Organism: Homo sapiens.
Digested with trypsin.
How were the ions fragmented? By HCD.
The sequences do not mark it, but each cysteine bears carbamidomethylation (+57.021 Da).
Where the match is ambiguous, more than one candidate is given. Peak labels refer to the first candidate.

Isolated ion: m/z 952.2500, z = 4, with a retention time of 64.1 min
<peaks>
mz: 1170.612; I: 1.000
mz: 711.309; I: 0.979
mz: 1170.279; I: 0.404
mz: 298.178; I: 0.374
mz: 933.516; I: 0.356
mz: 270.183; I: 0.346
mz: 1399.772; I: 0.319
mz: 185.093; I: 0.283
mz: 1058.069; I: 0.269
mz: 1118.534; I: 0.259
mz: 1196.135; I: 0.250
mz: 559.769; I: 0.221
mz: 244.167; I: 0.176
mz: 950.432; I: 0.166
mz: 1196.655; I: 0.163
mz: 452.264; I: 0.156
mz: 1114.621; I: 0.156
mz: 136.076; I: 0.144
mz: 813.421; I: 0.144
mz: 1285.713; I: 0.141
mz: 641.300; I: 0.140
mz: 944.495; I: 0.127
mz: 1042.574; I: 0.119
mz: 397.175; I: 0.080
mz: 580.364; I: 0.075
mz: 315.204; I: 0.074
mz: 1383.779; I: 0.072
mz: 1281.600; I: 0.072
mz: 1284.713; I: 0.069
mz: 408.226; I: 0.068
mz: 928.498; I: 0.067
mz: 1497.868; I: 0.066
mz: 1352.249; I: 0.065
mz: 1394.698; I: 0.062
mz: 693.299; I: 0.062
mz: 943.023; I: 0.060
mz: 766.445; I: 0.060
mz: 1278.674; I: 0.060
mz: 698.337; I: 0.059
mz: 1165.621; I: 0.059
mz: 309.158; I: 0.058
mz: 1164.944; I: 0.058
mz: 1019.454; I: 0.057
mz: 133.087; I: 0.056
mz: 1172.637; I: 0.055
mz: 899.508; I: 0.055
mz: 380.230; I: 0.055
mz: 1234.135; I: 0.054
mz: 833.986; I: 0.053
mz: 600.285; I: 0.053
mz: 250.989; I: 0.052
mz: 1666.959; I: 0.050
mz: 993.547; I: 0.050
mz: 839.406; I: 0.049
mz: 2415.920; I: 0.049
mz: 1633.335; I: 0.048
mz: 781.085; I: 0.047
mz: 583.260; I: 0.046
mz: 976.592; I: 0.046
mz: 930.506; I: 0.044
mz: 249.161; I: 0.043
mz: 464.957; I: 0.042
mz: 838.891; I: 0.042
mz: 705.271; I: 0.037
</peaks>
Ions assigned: 244.17 [y2+], 315.20 [y3+], 452.26 [y4+], 580.36 [y5+], 766.45 [y6+], 1042.57 [y8+], 1284.71 [y10+], 1383.78 [y11+], 1666.96 [y14+], 833.99 [y14++], 899.51 [y15++], 943.02 [y16++], 993.55 [y17++], 1058.07 [y18++], 1114.62 [y19++], 1196.14 [y20++], 1399.77 [y24++], 933.52 [y24+++], 1170.28 [y30+++], 185.09 [b2+], 298.18 [b3+], 270.18 [a3+], 309.16 [internal PPN], 397.18 [internal PPDS], 408.23 [internal PPNV], 711.31 [internal PPDSWQ], 136.08 [imm Y], 1170.61 [y30+++ isotope]
Leading candidate: [Acetyl]-AAIPPDSWQPPNVYLETSMGIIVLELYWKHAPK
ID confidence: high, 99%
Next best: -
Mods: acetylation on the N-terminus
Monoisotopic mass: 3804.9589 Da
Share of listed intensity explained: 68%
Cleavages seen: 18 of 32
Species: Homo sapiens
Order taken from the database: A1-A2, P4-Q9, P10-V13, G20-I22, L24-E25, L26-Y27, P32-K33